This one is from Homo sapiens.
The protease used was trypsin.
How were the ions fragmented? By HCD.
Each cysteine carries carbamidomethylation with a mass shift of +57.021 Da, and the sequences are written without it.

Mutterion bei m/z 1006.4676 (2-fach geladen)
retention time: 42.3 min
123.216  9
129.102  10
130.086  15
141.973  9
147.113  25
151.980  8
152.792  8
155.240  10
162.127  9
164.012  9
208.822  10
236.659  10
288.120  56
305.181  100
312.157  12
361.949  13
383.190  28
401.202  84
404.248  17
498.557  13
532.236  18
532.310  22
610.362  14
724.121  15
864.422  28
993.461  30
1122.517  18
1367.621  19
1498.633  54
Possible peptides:
1. ISEAIMNMQ[Deamidated]ENSMQVSAK (confidence 75%)
2. ISEAIMN[Deamidated]MQENSMQVSAK (confidence 10%)
Same sequence; the site is what is uncertain.
Protein's organism: Homo sapiens | Measured neutral mass: 2010.921 Da
Assigned peaks for the leading candidate: 147.11 (y1), 305.18 (y3), 404.25 (y4), 532.31 (y5), 864.42 (y8), 993.46 (y9), 1122.52 (y10), 1498.63 (y13), 401.20 (b4), 129.10 (y1-H2O), 130.09 (y1-NH3), 312.16 (b3-H2O), 383.19 (b4-H2O), 288.12 (int(SEA))